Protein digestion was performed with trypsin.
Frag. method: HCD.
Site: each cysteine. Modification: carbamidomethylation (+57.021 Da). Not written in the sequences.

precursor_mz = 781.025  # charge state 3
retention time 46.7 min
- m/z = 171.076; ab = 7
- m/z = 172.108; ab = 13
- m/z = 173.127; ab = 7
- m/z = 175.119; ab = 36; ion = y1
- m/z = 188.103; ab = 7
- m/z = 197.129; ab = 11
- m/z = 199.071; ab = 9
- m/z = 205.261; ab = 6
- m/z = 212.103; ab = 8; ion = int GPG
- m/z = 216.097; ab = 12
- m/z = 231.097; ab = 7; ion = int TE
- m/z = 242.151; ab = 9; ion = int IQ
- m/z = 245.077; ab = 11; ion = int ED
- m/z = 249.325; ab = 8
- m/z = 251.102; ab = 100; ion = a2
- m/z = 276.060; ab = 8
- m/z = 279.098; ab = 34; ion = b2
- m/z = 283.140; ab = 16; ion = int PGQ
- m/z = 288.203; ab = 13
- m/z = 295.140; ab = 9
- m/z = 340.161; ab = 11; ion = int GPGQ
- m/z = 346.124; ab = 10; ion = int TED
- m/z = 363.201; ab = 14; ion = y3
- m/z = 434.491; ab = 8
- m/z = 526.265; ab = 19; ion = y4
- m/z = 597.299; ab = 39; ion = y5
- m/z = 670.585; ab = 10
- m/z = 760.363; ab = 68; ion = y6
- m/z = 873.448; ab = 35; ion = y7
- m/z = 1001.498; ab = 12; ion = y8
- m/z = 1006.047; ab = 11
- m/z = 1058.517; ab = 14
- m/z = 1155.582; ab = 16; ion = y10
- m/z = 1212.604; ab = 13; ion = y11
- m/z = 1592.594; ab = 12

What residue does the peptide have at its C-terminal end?
Residue: arginine (R).

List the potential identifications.
DYTEDYIQTGPGQLYAYSTR, probability 0.99

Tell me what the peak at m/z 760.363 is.
m/z 760.363 is labelled y6, which refers to the last 6 residues (YAYSTR), charge 1+.

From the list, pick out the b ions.
b2.

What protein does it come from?
Hemicentin-1 (HMCN1, Q96RW7), residues 5007 to 5026.